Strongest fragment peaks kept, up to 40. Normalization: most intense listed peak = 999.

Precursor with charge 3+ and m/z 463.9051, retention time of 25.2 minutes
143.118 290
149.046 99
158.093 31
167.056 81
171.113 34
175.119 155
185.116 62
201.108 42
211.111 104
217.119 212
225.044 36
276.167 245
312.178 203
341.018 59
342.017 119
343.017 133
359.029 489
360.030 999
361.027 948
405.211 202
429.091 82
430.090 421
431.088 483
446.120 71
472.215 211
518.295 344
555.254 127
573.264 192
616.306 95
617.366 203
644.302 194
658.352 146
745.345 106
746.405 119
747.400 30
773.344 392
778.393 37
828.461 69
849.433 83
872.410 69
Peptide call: RAEDTAEVIETR
ID confidence: firm, 99%
Runners-up: none in contention
PTMs: none
Elemental formula: C56H96N18O23
Theoretical neutral mass: 1388.6896 Da
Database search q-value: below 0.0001
Organism: Brucella abortus
Fragment matches: {"y1": 175.119, "y2": 276.167, "y3": 405.211, "y4": 518.295, "y5": 617.366, "y6": 746.405, "b4": 472.215, "b5": 573.264, "b6": 644.302, "b7": 773.344, "b8": 872.410, "y1-NH3": 158.093, "b5-H2O": 555.254, "a6": 616.306, "a7": 745.345}

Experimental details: The biological material was derived from Brucella abortus. Recorded for this sample: strain: 104-M; material: cells. The digestion used trypsin. Source instrument: Q Exactive.